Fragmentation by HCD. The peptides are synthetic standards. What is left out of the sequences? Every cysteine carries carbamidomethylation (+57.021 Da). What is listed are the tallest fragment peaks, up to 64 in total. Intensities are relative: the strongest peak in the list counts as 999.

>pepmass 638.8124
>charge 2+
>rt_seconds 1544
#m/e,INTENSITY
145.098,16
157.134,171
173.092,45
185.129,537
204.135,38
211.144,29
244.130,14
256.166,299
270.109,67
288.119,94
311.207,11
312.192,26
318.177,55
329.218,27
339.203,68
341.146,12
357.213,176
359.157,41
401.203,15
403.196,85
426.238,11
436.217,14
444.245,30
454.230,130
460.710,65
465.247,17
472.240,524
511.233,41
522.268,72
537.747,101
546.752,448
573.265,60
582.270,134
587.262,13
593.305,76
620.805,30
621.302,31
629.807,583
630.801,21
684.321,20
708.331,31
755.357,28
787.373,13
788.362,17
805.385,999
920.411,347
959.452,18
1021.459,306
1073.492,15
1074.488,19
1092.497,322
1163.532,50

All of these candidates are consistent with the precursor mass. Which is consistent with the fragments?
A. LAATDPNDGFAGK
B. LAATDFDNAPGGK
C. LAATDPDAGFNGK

C. The number of matched b and y ions is 17 for A, 16 for B and 24 for C.

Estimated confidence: confident
What each peak is: y2 at 204.135, y3 at 318.177, y4 at 465.247, y5 at 522.268, y6 at 593.305, y7 at 708.331, y8 at 805.385, y8^2 at 403.196, y9 at 920.411, y9^2 at 460.710, y10 at 1021.459, y10^2 at 511.233, y11 at 1092.497, y11^2 at 546.752, y12 at 1163.532, y12^2 at 582.270, b2 at 185.129, b3 at 256.166, b4 at 357.213, b5 at 472.240, b7 at 684.321, b8 at 755.357, b10 at 959.452, b11 at 1073.492, y8-H2O at 787.373, y8-NH3 at 788.362, y11-H2O at 1074.488, y11-H2O^2 at 537.747, y12-H2O^2 at 573.265, b4-H2O at 339.203, b5-H2O at 454.230, a2 at 157.134, a4 at 329.218, a5 at 444.245, parent-H2O^2 at 629.807, internal-AT-CO at 145.098, internal-AT at 173.092, internal-AAT at 244.130, internal-ATD-H2O at 270.109, internal-ATD at 288.119, internal-PDAG at 341.146, internal-AATD at 359.157